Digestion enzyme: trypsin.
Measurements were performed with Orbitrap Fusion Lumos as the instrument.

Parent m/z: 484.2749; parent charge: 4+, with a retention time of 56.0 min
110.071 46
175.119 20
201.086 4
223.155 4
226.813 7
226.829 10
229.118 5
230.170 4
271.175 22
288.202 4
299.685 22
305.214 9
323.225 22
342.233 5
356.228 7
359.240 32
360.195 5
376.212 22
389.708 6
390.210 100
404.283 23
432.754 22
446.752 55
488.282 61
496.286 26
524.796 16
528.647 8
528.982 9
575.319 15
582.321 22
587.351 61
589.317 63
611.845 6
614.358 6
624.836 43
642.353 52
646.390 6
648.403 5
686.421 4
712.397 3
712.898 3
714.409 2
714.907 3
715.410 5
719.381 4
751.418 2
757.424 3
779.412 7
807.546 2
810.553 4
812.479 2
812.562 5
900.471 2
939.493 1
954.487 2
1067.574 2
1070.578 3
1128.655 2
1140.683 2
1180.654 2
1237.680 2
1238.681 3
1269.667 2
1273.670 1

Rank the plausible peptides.
[+304.2071]-EAHHIVGEAVVEAIR 99%

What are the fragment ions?
imm H at 110.071; y1 at 175.119; int(EA) at 201.086; int(VE) at 229.118; y2-NH3 at 271.175; y2 at 288.202; cleaved tag at 305.214; y3 at 359.240; b4 2+ at 390.210; b5 2+ at 446.752; y4 at 488.282; b6 2+ at 496.286; b7 2+ at 524.796; y5 at 587.351; b8 2+ at 589.317; a3 at 614.358; b9 2+ at 624.836; b3 at 642.353; y6 at 686.421; a4 at 751.418; b4 at 779.412

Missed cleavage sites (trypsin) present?
There are none.

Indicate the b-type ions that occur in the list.
b3, b4, b5, b6, b7, b8 and b9.